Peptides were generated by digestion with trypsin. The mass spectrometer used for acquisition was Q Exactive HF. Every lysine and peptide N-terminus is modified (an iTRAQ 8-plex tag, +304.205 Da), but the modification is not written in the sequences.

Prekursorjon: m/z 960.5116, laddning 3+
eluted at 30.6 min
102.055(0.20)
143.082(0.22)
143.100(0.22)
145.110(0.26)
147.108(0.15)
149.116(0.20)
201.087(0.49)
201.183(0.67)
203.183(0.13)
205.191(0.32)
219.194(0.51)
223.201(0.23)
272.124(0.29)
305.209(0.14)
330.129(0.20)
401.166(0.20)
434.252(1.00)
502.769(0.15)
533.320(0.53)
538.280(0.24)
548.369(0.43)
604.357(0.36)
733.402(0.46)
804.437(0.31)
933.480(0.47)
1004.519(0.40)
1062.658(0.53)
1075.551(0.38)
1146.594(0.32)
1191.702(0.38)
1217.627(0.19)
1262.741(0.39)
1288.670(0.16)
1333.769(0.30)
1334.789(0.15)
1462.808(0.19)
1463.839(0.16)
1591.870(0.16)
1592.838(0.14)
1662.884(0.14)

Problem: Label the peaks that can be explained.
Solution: 434.252 is b1, 533.320 is b2, 1062.658 is y7, 201.087 is int. AE, 933.480 is b6, 733.402 is b4, 548.369 is y2, 1004.519 is b7, 1262.741 is y9, 1191.702 is y8, 1075.551 is b8, 604.357 is b3, 1146.594 is b9, 804.437 is b5, 1333.769 is y10, 272.124 is int. AEA, 143.082 is int. AA, 401.166 is int. AEAE, 102.055 is immonium E, 330.129 is int. EAE, 1217.627 is b10, 1462.808 is y11, 1591.870 is y12, 1288.670 is b11, 305.209 is tag ion, 1662.884 is y13

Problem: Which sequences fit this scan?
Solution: EVAEAEAAAAAEEAAEGSLTRPK
Posterior probability: 99%

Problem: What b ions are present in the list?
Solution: b1, b2, b3, b4, b5, b6, b7, b8, b9, b10 and b11.

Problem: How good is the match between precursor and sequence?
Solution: The calculated m/z comes out at 960.5117, for an error of -0.1 ppm.

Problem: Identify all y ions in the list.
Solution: y2, y7, y8, y9, y10, y11, y12 and y13.